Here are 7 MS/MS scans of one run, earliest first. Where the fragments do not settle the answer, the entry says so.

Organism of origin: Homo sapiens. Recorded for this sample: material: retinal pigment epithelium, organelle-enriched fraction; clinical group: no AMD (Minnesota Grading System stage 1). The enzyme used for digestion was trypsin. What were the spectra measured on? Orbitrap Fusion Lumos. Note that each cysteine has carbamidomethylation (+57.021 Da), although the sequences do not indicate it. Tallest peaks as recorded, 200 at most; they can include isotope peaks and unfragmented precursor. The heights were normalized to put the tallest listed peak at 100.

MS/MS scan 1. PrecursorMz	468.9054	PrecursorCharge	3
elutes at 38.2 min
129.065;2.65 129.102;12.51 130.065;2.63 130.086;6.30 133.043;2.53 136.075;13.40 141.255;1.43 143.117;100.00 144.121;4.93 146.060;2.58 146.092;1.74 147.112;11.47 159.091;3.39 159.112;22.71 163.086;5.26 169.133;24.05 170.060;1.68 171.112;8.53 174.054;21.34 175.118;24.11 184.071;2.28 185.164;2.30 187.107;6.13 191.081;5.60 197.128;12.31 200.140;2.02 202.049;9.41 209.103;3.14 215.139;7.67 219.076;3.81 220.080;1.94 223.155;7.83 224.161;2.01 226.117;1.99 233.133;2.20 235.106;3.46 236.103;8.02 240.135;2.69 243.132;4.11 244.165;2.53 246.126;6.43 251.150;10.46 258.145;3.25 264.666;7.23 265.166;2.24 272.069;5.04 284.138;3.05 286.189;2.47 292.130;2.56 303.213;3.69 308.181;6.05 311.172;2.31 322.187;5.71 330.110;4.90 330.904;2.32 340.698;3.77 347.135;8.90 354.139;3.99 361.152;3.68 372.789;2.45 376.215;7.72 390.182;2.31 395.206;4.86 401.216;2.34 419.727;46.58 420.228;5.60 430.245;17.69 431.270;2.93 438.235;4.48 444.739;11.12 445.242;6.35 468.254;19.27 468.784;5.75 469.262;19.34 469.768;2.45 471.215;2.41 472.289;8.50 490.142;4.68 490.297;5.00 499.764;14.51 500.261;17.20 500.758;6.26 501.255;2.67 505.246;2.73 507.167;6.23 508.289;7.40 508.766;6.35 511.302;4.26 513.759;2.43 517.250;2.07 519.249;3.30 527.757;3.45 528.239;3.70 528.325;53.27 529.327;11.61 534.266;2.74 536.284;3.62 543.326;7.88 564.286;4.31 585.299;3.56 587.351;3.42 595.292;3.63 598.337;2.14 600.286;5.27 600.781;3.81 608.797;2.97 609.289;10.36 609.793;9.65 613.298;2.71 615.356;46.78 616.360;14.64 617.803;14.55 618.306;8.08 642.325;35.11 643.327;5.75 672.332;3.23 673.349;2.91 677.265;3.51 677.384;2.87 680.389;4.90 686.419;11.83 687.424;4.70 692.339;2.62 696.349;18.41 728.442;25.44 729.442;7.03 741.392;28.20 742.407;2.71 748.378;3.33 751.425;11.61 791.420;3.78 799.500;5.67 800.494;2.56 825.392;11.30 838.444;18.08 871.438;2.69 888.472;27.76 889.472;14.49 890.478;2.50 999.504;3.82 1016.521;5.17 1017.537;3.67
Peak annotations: y1 +R at 175.118; y2 +K at 303.213; y3 +Q at 431.270; y4 +P at 528.325; y4^2 at 264.666; y5 +S at 615.356; y5^2 at 308.181; y6 +L at 728.442; y7 +C at 888.472; y7^2 at 444.739; y8 +Q at 1016.521; y8^2 at 508.766; y9^2 +W(diox) at 617.803; b2 +GI at 171.112; b5 +W(diox)QC at 677.265; y2-17 at 286.189; y4-17 at 511.302; y5-17 at 598.337; y7-17 at 871.438; y8-17 at 999.504; y8-18^2 at 499.764; y8-17^2 at 500.261; y9-18^2 at 608.797; y9-17^2 at 609.289; a2 at 143.117; int. PQ at 226.117; int. W(diox)Q at 347.135; int. CLS at 361.152; int. W(diox)QC at 507.167; imm. C(cam) at 133.043; imm. W at 159.091; a2+i at 144.121; y4^2+i at 265.166; y7^2+i at 445.242; y8-17^2+i at 500.758; y8-17^2+2i at 501.255; y4+i at 529.327; y9-17^2+i at 609.793; y5+i at 616.360; y9^2+i at 618.306; y6+i at 729.442; y7+i at 889.472; y7+2i at 890.478
Call: GIW(diox)QCLSPQKR
Confidence: fairly confident
Mass error: -2.6 ppm
Cleavages seen: 9 of 10
Protein: RPE-retinal G protein-coupled receptor (RGR, P47804)
Location: 275-285
Order not fixed by the main ion series: G1-I2

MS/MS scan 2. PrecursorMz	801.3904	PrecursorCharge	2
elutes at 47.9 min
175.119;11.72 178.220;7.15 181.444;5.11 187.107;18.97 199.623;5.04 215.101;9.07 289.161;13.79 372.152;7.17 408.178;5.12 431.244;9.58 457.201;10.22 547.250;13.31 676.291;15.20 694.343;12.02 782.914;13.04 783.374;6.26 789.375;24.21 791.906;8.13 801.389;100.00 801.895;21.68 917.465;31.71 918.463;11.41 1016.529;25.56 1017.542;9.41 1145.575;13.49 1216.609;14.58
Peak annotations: y1 +R at 175.119; y2 +N at 289.161; y4 +EE at 547.250; y5 +E at 676.291; y6 +L at 789.375; y7 +K at 917.465; y8 +V at 1016.529; y9 +E at 1145.575; y10 +A at 1216.609; y12^2 +GN at 694.343; b2 +DV at 215.101; b5 +GNA at 457.201; a2 at 187.107; precursor^2 at 801.389; int. GNAE at 372.152; precursor^2+i at 801.895; y7+i at 918.463
Call: DVGNAEVKLEEENR
Confidence: confident
Mass error: -1.9 ppm
Cleavages seen: 10 of 13
Protein: B-cell receptor-associated protein 31 (BCAP31, P51572)
Location: 169-182
Order not fixed by the main ion series: D1-V2, G3-N4

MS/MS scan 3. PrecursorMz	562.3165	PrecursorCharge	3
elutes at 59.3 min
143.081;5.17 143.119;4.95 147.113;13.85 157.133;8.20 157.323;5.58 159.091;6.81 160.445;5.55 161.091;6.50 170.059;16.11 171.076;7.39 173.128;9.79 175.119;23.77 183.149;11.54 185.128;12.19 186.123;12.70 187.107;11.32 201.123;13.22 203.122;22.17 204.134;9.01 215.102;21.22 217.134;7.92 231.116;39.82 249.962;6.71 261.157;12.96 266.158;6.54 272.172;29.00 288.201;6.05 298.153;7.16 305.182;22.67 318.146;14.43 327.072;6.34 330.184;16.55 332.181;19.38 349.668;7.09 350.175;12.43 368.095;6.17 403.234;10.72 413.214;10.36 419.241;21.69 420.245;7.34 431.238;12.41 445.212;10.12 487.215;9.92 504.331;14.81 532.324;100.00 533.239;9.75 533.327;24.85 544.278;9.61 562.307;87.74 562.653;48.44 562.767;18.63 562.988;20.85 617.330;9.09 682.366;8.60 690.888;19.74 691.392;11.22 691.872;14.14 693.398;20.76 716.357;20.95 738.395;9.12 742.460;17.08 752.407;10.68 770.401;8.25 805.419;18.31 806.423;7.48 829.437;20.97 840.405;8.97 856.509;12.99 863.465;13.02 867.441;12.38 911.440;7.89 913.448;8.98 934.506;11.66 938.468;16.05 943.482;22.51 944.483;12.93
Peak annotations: y1 +K at 147.113; y2 +G at 204.134; y3 +T at 305.182; y7 at 716.357; y8 +I at 829.437; y9 +N at 943.482; b3 +RYV at 419.241; b4 +L at 532.324; b6 +PL at 742.460; b7 +N at 856.509; b12^2 at 690.888; y2-18 at 186.123; y2-17 at 187.107; b12-17^2 at 682.366; a4 at 504.331; b3+i at 420.245; b4+i at 533.327; b12^2+i at 691.392; y9+i at 944.483
Call: RYVLPLNIDKAD(-h2o)TGK
Confidence: tentative
Runners-up: RYVLPLNID(-h2o)KADTGK - tentative
The fragments leave the site open.
Protein: Retinoid isomerohydrolase (RPE65, Q16518)
Location: 367-381

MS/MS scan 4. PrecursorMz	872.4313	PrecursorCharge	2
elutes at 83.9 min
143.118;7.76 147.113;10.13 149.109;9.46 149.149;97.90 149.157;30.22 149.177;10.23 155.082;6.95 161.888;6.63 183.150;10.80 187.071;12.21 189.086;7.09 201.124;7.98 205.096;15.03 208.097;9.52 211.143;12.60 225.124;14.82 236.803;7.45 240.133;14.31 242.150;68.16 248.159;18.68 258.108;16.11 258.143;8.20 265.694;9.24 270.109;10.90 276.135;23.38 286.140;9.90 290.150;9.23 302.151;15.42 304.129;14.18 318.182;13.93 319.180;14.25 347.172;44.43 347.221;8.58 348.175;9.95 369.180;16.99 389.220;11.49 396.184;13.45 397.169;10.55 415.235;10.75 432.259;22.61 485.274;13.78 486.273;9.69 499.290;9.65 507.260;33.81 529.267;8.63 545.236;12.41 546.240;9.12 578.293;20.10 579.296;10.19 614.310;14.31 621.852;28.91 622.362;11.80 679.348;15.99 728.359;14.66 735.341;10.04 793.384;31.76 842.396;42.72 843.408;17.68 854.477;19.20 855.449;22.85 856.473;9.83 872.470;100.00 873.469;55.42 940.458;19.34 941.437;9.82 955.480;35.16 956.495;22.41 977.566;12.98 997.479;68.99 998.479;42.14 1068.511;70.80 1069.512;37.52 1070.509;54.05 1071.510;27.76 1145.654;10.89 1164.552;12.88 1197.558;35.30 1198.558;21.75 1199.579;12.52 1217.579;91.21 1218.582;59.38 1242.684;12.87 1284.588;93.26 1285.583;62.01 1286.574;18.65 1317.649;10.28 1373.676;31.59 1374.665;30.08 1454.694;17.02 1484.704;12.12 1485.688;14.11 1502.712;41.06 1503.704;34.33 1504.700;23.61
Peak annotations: y1 +K at 147.113; y5 at 485.274; y6 +E at 614.310; y7 +N at 728.359; y8 +N at 842.396; y9 +I at 955.480; y10 +D at 1070.509; y11 +F at 1217.579; y13 +GV at 1373.676; y14 +E at 1502.712; b2 +IQ at 242.150; y11-18 at 1199.579; y14-18 at 1484.704; y14-17 at 1485.688; b2-17 at 225.124; int. EGV at 286.140; y10+i at 1071.510; y11+i at 1218.582; y14+i at 1503.704; y14+2i at 1504.700
Call: IQEGVFDINNEAN(-nh3)GIK
Confidence: leaning

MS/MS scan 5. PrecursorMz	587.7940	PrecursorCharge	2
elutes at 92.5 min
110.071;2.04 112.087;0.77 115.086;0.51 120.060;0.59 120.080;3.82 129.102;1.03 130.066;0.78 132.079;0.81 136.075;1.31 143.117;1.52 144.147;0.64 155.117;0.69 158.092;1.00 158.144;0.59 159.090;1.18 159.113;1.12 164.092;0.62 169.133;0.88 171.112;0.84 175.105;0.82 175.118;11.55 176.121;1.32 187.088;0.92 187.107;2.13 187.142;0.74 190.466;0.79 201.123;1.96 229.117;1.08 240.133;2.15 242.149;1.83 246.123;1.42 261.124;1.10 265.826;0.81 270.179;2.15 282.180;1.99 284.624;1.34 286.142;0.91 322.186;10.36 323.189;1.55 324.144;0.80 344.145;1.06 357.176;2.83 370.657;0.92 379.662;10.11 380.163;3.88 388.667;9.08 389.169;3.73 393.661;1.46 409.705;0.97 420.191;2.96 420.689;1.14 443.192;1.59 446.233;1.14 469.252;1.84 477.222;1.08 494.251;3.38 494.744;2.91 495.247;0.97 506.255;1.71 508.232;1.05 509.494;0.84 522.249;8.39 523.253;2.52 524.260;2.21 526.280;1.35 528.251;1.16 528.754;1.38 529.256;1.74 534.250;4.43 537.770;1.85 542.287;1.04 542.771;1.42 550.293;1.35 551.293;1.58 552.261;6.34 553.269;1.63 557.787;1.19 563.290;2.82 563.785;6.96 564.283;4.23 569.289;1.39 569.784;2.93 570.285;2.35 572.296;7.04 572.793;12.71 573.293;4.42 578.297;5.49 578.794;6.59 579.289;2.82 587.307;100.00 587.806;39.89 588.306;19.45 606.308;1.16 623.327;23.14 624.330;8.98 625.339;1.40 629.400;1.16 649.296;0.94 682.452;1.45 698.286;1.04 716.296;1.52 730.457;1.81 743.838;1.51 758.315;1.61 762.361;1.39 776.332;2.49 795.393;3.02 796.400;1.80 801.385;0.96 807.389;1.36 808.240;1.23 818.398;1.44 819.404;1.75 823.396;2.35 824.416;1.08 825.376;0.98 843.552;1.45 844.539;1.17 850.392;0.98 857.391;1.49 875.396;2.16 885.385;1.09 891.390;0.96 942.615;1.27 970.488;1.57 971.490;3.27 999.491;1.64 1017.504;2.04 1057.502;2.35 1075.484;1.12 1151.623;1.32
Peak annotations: y1 +R at 175.118; y2 +F at 322.186; y3 +F at 469.252; y4 +G at 526.280; y5 +P at 623.327; y6 +E(al) at 776.332; y6^2 at 388.667; y7 +V at 875.396; y8^2 +I at 494.744; b2 +VS at 187.107; b5 +IVE(al) at 552.261; y1-17 at 158.092; y5-17 at 606.308; y6-18 at 758.315; y6-18^2 at 379.662; y7-18 at 857.391; y9-18 at 1057.502; y9-18^2 at 529.256; b3-18 at 282.180; b5-18 at 534.250; a2 at 159.113; precursor-18^2 at 578.794; int. SI at 201.123; imm. R-17 at 112.087; imm. F at 120.080; y1+i at 176.121; y2+i at 323.189; y6-18^2+i at 380.163; y6^2+i at 389.169; y8^2+i at 495.247; b5+i at 553.269; y5+i at 624.330; y5+2i at 625.339
Call: VSIVEPGFFR + an aluminium ion in place of three protons (+23.958 Da) (site open)
Confidence: fairly confident
Protein: Retinol dehydrogenase 5 (RDH5, Q92781)
Location: 200-209

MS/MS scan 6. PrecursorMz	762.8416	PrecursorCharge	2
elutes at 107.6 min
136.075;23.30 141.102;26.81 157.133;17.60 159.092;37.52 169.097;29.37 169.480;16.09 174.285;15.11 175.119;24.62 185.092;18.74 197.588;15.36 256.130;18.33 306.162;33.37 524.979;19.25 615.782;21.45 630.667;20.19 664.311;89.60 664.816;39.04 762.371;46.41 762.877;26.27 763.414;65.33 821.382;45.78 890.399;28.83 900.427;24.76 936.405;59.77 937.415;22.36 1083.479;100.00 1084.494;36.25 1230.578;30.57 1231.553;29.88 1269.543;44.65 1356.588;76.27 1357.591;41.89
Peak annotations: y1 +R at 175.119; y2 +M at 306.162; y7 at 821.382; y8 +D at 936.405; y9 +F at 1083.479; y10 +W at 1269.543; y11 +S at 1356.588; b2 +AP at 169.097; b3 +S at 256.130; a2 at 141.102; int. PS at 185.092; imm. W at 159.092; y8+i at 937.415; y11+i at 1357.591
Call: APSWFDTGLS(fo)EMR
Confidence: tentative
Runners-up: APSWFDT(fo)GLSEMR - doubtful
The fragments leave the site open.
Protein: Alpha-crystallin B chain (CRYAB, P02511)
Location: 57-69

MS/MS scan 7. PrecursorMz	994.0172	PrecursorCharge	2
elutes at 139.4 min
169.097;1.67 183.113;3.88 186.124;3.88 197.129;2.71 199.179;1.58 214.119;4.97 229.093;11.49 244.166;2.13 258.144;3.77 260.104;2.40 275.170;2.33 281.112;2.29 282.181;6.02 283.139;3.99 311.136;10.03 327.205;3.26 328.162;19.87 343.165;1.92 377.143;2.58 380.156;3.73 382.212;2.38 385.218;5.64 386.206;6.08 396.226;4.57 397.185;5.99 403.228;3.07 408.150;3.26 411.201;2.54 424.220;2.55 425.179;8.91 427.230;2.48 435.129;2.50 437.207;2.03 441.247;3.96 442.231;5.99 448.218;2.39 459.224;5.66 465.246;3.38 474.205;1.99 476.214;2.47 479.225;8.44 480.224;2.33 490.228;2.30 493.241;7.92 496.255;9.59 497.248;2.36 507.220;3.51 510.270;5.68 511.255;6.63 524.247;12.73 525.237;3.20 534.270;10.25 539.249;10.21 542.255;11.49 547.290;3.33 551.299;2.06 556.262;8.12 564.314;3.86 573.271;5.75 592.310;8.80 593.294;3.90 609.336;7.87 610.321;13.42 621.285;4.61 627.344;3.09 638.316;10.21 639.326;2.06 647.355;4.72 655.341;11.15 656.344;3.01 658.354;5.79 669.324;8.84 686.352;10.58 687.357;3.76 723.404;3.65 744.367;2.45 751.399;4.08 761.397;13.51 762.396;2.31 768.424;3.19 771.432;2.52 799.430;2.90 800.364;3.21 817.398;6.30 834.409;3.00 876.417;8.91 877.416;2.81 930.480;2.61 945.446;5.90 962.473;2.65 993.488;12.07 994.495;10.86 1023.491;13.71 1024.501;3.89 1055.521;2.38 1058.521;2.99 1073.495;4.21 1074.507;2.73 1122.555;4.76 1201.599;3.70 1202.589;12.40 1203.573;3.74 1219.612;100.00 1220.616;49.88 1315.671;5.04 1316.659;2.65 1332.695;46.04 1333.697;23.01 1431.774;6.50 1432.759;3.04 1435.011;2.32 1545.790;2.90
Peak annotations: no assignments
Call: unassigned